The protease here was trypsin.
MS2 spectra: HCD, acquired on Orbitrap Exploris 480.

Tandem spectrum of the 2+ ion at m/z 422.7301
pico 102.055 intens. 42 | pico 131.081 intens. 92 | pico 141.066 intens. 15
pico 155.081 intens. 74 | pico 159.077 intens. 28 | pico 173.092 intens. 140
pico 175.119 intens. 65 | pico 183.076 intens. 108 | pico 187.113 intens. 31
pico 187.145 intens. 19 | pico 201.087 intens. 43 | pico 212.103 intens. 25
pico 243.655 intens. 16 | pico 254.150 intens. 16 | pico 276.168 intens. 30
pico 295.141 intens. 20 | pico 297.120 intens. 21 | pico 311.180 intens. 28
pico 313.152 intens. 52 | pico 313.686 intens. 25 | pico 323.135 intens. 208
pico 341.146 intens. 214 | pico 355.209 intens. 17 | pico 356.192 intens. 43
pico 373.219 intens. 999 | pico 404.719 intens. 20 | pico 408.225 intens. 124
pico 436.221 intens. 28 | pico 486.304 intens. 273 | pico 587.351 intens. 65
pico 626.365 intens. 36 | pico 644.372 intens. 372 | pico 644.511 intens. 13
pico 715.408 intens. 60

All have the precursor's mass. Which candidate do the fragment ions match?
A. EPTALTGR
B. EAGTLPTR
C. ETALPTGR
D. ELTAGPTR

(B)
b and y ion matches: 2 for A, 9 for B, 2 for C and 4 for D.

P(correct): 99%
Peaks accounted for:
175.119,y1
276.168,y2
373.219,y3
486.304,y4
243.655,y4++
587.351,y5
644.372,y6
715.408,y7
201.087,b2
355.209,y3-H2O
356.192,y3-NH3
626.365,y6-H2O
313.686,y6-H2O++
183.076,b2-H2O
341.146,b4-H2O
102.055,a1
173.092,a2
131.081,internal GT-CO
141.066,internal GT-H2O
159.077,internal GT